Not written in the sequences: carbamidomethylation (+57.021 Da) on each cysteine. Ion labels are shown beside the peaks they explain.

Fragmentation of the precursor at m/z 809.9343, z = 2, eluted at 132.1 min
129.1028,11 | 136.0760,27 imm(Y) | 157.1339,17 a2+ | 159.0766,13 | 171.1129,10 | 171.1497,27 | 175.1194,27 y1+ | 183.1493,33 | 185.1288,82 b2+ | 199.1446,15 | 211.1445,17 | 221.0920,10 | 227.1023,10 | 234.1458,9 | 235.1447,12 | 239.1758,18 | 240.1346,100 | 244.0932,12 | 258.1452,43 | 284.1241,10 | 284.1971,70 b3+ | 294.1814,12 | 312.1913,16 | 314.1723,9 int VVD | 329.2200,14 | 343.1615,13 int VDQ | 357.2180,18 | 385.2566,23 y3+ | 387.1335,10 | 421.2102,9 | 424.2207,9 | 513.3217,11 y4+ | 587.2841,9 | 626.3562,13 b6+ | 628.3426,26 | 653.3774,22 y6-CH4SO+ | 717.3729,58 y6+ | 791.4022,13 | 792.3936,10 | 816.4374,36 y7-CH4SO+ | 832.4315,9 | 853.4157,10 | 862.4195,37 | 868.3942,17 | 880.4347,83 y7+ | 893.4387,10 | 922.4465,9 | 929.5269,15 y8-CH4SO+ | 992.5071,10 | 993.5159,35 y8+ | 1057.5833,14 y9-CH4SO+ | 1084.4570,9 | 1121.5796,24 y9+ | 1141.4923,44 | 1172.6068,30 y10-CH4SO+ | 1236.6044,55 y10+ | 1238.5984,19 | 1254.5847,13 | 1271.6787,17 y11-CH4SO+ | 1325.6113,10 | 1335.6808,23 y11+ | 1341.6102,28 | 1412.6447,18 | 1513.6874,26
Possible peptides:
  LAVVDQLYGM(ox)QPIR - very high
Formula: C72H119N19O21S; Calculated mass: 1617.8549 Da; Share of listed intensity explained: 48%; Backbone bonds with an ion: 10 of 13; From protein: Asparagine synthetase [glutamine-hydrolyzing] (ASNS, Q5ZJU3); Protein's organism: Gallus gallus; Precursor neutral mass: 1617.854 Da; Order not fixed by the main ion series: L1-A2, G9-M10, P12-I13

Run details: The sample: organism: Gallus gallus; fraction: high-pH fraction 7. Digest: trypsin. Acquired on Q Exactive with HCD.